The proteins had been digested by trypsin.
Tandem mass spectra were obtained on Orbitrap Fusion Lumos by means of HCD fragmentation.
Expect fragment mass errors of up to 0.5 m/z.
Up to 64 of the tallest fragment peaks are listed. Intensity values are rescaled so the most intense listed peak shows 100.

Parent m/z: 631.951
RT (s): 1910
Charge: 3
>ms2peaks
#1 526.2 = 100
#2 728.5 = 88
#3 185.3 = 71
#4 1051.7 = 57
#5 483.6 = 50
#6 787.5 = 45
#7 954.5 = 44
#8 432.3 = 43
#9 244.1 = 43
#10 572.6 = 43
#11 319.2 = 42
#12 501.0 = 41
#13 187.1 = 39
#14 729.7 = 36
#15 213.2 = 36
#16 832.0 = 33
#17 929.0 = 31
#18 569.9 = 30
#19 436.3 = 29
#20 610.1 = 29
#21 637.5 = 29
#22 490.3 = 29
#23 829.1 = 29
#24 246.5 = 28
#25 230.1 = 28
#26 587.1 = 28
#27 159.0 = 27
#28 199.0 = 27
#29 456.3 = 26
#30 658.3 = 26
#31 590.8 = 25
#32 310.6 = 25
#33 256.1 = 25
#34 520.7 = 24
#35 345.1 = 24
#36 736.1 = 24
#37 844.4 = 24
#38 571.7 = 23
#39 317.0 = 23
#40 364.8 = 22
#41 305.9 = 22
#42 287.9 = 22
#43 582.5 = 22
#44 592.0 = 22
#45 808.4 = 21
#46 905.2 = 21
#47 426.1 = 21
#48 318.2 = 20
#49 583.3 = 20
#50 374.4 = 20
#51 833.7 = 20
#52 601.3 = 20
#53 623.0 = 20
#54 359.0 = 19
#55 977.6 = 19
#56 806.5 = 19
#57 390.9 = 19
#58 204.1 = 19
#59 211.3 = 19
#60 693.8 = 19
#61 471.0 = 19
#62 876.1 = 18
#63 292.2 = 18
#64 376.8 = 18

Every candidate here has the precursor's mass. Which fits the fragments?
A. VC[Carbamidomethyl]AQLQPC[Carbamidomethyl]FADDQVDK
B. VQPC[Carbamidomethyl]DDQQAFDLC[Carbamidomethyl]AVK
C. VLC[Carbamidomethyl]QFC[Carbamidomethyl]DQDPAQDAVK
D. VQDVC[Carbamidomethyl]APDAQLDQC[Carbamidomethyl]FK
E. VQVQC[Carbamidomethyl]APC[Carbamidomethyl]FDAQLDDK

Answer: C
The b and y ion matches total 1 for A, 7 for B, 10 for C, 2 for D and 4 for E.

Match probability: 99%
Ions assigned: 185.3: a2+ | 213.2: b2+ | 246.5: y2+ | 364.8: y7++ | 432.3: y4+ | 526.2: b8++ | 728.5: y7+ | 808.4: b6+ | 1051.7: b8+